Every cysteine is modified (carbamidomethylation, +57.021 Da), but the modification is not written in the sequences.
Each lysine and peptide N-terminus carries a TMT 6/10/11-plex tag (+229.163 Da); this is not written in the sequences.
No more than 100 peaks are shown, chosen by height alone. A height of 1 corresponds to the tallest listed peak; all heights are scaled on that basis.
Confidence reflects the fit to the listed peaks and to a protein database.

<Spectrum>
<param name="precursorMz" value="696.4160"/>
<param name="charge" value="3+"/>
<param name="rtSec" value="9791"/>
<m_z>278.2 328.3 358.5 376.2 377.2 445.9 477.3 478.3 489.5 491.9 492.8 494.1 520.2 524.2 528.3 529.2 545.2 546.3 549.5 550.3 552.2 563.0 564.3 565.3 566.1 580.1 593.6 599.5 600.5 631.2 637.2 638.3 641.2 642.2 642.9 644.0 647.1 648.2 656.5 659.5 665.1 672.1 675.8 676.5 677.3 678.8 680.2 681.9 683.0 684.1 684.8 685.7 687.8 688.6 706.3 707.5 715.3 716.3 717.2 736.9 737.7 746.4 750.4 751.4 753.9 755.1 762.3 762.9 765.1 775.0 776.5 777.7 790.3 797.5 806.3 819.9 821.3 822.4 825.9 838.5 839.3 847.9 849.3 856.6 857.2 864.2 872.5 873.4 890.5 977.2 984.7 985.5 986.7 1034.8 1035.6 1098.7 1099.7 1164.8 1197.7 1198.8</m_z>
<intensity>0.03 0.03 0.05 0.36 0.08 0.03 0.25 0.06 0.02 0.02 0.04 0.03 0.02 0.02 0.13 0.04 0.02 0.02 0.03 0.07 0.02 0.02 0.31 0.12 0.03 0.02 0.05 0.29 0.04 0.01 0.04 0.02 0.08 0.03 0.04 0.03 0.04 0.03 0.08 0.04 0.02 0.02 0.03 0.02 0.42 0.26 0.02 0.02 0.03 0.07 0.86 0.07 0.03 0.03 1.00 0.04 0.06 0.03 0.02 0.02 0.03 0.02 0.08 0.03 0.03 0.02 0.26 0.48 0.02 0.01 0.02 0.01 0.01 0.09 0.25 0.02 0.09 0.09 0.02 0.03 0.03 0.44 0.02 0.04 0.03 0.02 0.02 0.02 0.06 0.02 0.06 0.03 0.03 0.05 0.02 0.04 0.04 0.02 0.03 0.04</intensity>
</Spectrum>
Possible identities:
  FFLLAYNVNVLSTK (confidence 0.99)
Modified residues: only the fixed ones
Calculated monoisotopic mass: 2086.2232 Da
Precursor error: +1.4 ppm
Explained intensity: 48%
Bond coverage: 10 of 13
Protein: Formimidoyltransferase-cyclodeaminase (PAPYR_10839, A0ABQ8U6W1)
Protein positions: 180-193
Measured neutral mass: 2086.226 Da
Labelled peaks: b10++ 706.3 | b11++ 762.9 | y4 677.3 | y1 376.2 | y3 564.3 | b8++ 599.5 | y2 477.3 | b12++ 806.3 | y3 iso1 565.3 | b5 821.3 | b9++ 656.5 | b4 750.4 | y2 iso1 478.3 | y6 890.5 | b7 1098.7 | b8 1197.7 | b4 iso1 751.4 | y5 776.5 | b2 524.2 | y3-H2O 546.3 | y6-H2O 872.5 | y5 iso1 777.7

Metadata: The analysed material came from Paratrimastix pyriformis. Sample conditions: material: cells; tmt channels: differential centrifugation subcellular fractions (LOPIT). Proteolytic enzyme: trypsin. Instrument: Orbitrap Fusion, CID. Fragment masses are of low resolution, good to about 0.5 m/z.